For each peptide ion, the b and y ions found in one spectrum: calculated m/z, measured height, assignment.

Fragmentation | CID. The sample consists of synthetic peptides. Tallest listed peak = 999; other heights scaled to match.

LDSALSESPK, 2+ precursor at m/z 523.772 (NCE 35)
147.113 <1> = y_1
229.118 <316> = b_2
244.166 <81> = y_2
274.140 <15> = y_5 2+
316.150 <75> = b_3
331.198 <217> = y_3
366.200 <1> = y_7 2+
387.187 <132> = b_4
409.716 <60> = y_8 2+
460.240 <165> = y_4
467.230 <5> = y_9 2+
500.271 <257> = b_5
547.272 <773> = y_5
587.304 <50> = b_6
660.356 <715> = y_6
716.346 <93> = b_7
731.393 <172> = y_7
803.378 <57> = b_8
818.425 <999> = y_8
900.431 <8> = b_9
933.452 <118> = y_9

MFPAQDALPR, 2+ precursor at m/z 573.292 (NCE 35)
175.119 <3> = y_1
272.172 <55> = y_2
279.116 <67> = b_2
286.164 <1> = y_5 2+
350.193 <3> = y_6 2+
376.169 <4> = b_3
385.256 <23> = y_3
385.711 <4> = y_7 2+
434.238 <999> = y_8 2+
447.206 <7> = b_4
456.293 <26> = y_4
507.772 <24> = y_9 2+
690.292 <6> = b_6
699.378 <24> = y_6
761.329 <18> = b_7
770.416 <16> = y_7
867.468 <295> = y_8
874.413 <61> = b_8
971.466 <3> = b_9
1014.537 <3> = y_9

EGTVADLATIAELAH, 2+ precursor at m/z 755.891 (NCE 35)
227.114 <38> = y_2
288.119 <32> = b_3
340.198 <122> = y_3
377.708 <3> = y_7 2+
387.187 <43> = b_4
413.227 <16> = y_8 2+
458.225 <61> = b_5
469.241 <357> = y_4
527.282 <18> = y_10 2+
540.278 <889> = y_5
562.801 <4> = y_11 2+
573.251 <80> = b_6
612.335 <11> = y_12 2+
653.362 <409> = y_6
662.859 <19> = y_13 2+
686.336 <187> = b_7
691.370 <2> = y_14 2+
754.409 <2> = y_7
757.373 <1> = b_8
825.446 <999> = y_8
858.420 <84> = b_9
938.531 <404> = y_9
971.504 <119> = b_10
1042.542 <117> = b_11
1053.557 <777> = y_10
1124.595 <759> = y_11
1171.584 <43> = b_12
1223.663 <111> = y_12
1284.668 <18> = b_13
1324.711 <7> = y_13
1355.705 <23> = b_14
1381.732 <1> = y_14

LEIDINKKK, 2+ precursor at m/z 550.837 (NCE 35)
243.134 <578> = b_2
259.176 <1> = y_4 2+
275.208 <72> = y_2
315.719 <54> = y_5 2+
356.218 <73> = b_3
373.232 <25> = y_6 2+
403.303 <38> = y_3
429.774 <999> = y_7 2+
471.245 <231> = b_4
477.785 <51> = b_8 2+
494.295 <211> = y_8 2+
517.346 <170> = y_4
584.329 <86> = b_5
630.430 <375> = y_5
698.372 <36> = b_6
745.457 <473> = y_6
826.467 <76> = b_7
858.541 <681> = y_7
954.562 <382> = b_8
987.583 <42> = y_8

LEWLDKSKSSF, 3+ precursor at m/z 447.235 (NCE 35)
166.086 <20> = y_1
243.134 <109> = b_2
253.118 <5> = y_2
278.142 <4> = y_5 2+
340.150 <4> = y_3
342.190 <27> = y_6 2+
393.213 <2> = b_6 2+
399.703 <15> = y_7 2+
429.213 <27> = b_3
436.729 <3> = b_7 2+
456.245 <26> = y_8 2+
468.245 <5> = y_4
500.777 <3> = b_8 2+
542.297 <5> = b_4
544.293 <5> = b_9 2+
549.285 <999> = y_9 2+
555.277 <30> = y_5
587.809 <64> = b_10 2+
613.806 <383> = y_10 2+
657.324 <10> = b_5
683.372 <6> = y_6
785.419 <1> = b_6
798.399 <12> = y_7
872.451 <1> = b_7
911.483 <3> = y_8
1000.546 <1> = b_8

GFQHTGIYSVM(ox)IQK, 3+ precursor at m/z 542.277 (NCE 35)
194.631 <1> = y_3 2+
205.097 <28> = b_2
268.149 <11> = y_4 2+
275.171 <52> = y_2
286.135 <8> = b_5 2+
314.646 <13> = b_6 2+
317.683 <29> = y_5 2+
333.156 <12> = b_3
361.199 <148> = y_6 2+
371.188 <247> = b_7 2+
388.255 <91> = y_3
442.731 <781> = y_7 2+
452.719 <313> = b_8 2+
470.215 <117> = b_4
496.235 <167> = b_9 2+
499.273 <49> = y_8 2+
527.784 <38> = y_9 2+
535.291 <250> = y_4
545.769 <1> = b_10 2+
571.262 <19> = b_5
578.308 <13> = y_10 2+
619.287 <154> = b_11 2+
628.284 <48> = b_6
634.359 <217> = y_5
646.837 <24> = y_11 2+
675.829 <183> = b_12 2+
710.866 <180> = y_12 2+
721.391 <463> = y_6
739.858 <999> = b_13 2+
741.368 <793> = b_7
784.401 <5> = y_13 2+
884.455 <196> = y_7
904.431 <87> = b_8
991.463 <25> = b_9
997.539 <2> = y_8
1054.560 <1> = y_9
1090.532 <11> = b_10
1155.608 <1> = y_10
1237.567 <3> = b_11
1350.651 <1> = b_12

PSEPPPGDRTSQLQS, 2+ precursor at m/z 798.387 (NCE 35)
234.108 <2> = y_2
314.135 <20> = b_3
347.193 <5> = y_3
410.220 <1> = y_7 2+
411.187 <13> = b_4
467.225 <1> = b_9 2+
467.733 <1> = y_8 2+
475.251 <3> = y_4
496.244 <1> = y_9 2+
508.240 <7> = b_5
517.749 <1> = b_10 2+
544.770 <16> = y_10 2+
561.265 <1> = b_11 2+
562.283 <2> = y_5
593.297 <105> = y_11 2+
605.293 <3> = b_6
625.294 <15> = b_12 2+
641.823 <999> = y_12 2+
662.314 <3> = b_7
663.331 <4> = y_6
681.836 <52> = b_13 2+
706.344 <13> = y_13 2+
745.865 <207> = b_14 2+
749.860 <5> = y_14 2+
777.341 <21> = b_8
819.432 <37> = y_7
933.442 <5> = b_9
934.459 <9> = y_8
991.480 <10> = y_9
1034.490 <4> = b_10
1088.533 <59> = y_10
1121.522 <4> = b_11
1185.586 <61> = y_11
1249.581 <16> = b_12
1282.639 <113> = y_12
1362.665 <19> = b_13
1411.681 <3> = y_13
1490.723 <1> = b_14
1498.713 <2> = y_14

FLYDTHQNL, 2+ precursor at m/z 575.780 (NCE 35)
246.145 <20> = y_2
256.135 <1> = y_4 2+
261.160 <343> = b_2
374.203 <21> = y_3
389.182 <4> = b_6 2+
424.223 <78> = b_3
445.704 <84> = y_7 2+
453.211 <9> = b_7 2+
502.246 <87> = y_8 2+
510.233 <339> = b_8 2+
511.262 <66> = y_4
539.250 <85> = b_4
612.310 <105> = y_5
640.298 <14> = b_5
727.337 <220> = y_6
777.357 <37> = b_6
890.400 <999> = y_7
905.415 <37> = b_7
1003.484 <26> = y_8
1019.458 <24> = b_8

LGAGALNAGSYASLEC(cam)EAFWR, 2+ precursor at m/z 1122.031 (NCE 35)
361.198 <70> = y_2
370.208 <33> = b_5
483.293 <37> = b_6
508.267 <151> = y_3
579.304 <131> = y_4
597.336 <39> = b_7
634.790 <7> = y_10 2+
668.373 <94> = b_8
708.346 <153> = y_5
716.322 <6> = y_11 2+
725.394 <25> = b_9
759.838 <86> = y_12 2+
788.348 <12> = y_13 2+
812.426 <36> = b_10
823.867 <4> = y_14 2+
868.377 <468> = y_6
880.888 <22> = y_15 2+
937.431 <39> = y_16 2+
972.949 <17> = y_17 2+
975.489 <97> = b_11
997.420 <523> = y_7
1001.460 <77> = y_18 2+
1036.978 <85> = y_19 2+
1046.526 <116> = b_12
1065.489 <68> = y_20 2+
1110.504 <296> = y_8
1133.559 <55> = b_13
1197.536 <859> = y_9
1246.643 <86> = b_14
1268.573 <749> = y_10
1375.685 <129> = b_15
1431.636 <455> = y_11
1518.668 <285> = y_12
1535.716 <35> = b_16
1575.690 <999> = y_13
1646.727 <487> = y_14
1664.758 <66> = b_17
1735.796 <141> = b_18
1760.770 <468> = y_15
1873.854 <164> = y_16
1882.864 <72> = b_19
1944.891 <8> = y_17

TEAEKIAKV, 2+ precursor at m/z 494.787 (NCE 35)
231.098 <583> = b_2
246.181 <95> = y_2
280.140 <4> = b_5 2+
302.135 <98> = b_3
317.218 <78> = y_3
336.682 <5> = b_6 2+
344.224 <8> = y_6 2+
372.200 <7> = b_7 2+
379.742 <340> = y_7 2+
430.302 <93> = y_4
431.177 <116> = b_4
436.248 <433> = b_8 2+
444.263 <118> = y_8 2+
558.397 <178> = y_5
559.272 <77> = b_5
672.356 <116> = b_6
687.440 <164> = y_6
743.393 <271> = b_7
758.477 <999> = y_7
871.488 <62> = b_8
887.520 <17> = y_8

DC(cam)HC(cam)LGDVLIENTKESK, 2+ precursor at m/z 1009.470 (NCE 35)
363.187 <37> = y_3
413.124 <77> = b_3
491.282 <20> = y_4
531.295 <21> = y_9 2+
573.154 <196> = b_4
592.265 <77> = b_10 2+
592.330 <77> = y_5
638.343 <123> = y_11 2+
686.238 <187> = b_5
706.373 <216> = y_6
723.396 <9> = y_13 2+
743.260 <171> = b_6
764.332 <39> = b_13 2+
803.411 <83> = y_14 2+
828.379 <51> = b_14 2+
835.416 <382> = y_7
858.287 <680> = b_7
871.941 <540> = y_15 2+
892.901 <190> = b_15 2+
936.417 <230> = b_16 2+
948.500 <250> = y_8
951.956 <999> = y_16 2+
957.355 <327> = b_8
1061.584 <325> = y_9
1070.439 <326> = b_9
1160.652 <527> = y_10
1183.523 <270> = b_10
1275.679 <136> = y_11
1312.566 <172> = b_11
1332.701 <462> = y_12
1426.609 <31> = b_12
1445.785 <255> = y_13
1527.657 <78> = b_13
1605.815 <170> = y_14
1655.752 <75> = b_14
1742.874 <6> = y_15
1784.794 <15> = b_15
1871.826 <8> = b_16

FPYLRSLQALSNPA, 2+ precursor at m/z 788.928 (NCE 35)
245.128 <3> = b_2
301.151 <83> = y_3
388.183 <99> = y_4
408.192 <30> = b_3
439.250 <13> = b_7 2+
501.267 <98> = y_5
503.279 <25> = b_8 2+
521.276 <66> = b_4
572.304 <125> = y_6
585.336 <58> = y_11 2+
595.340 <186> = b_10 2+
638.856 <149> = b_11 2+
666.867 <72> = y_12 2+
677.377 <145> = b_5
695.878 <999> = b_12 2+
700.362 <319> = y_7
715.394 <101> = y_13 2+
744.404 <645> = b_13 2+
764.409 <97> = b_6
813.446 <37> = y_8
877.493 <169> = b_7
900.479 <31> = y_9
1005.552 <363> = b_8
1056.580 <76> = y_10
1076.589 <258> = b_9
1169.664 <44> = y_11
1189.673 <810> = b_10
1276.705 <236> = b_11
1332.727 <34> = y_12
1390.748 <991> = b_12
1429.780 <4> = y_13
1487.801 <3> = b_13

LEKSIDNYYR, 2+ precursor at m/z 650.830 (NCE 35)
243.134 <39> = b_2
286.176 <2> = b_5 2+
338.182 <34> = y_2
343.690 <1> = b_6 2+
365.661 <1> = y_5 2+
371.229 <46> = b_3
422.203 <21> = y_6 2+
458.261 <84> = b_4
465.719 <1> = y_7 2+
482.243 <2> = b_8 2+
501.246 <46> = y_3
529.767 <999> = y_8 2+
571.345 <62> = b_5
594.288 <130> = y_9 2+
615.289 <574> = y_4
686.372 <324> = b_6
730.315 <301> = y_5
800.415 <14> = b_7
843.400 <272> = y_6
930.432 <778> = y_7
963.478 <17> = b_8
1058.526 <141> = y_8
1126.542 <21> = b_9
1187.569 <7> = y_9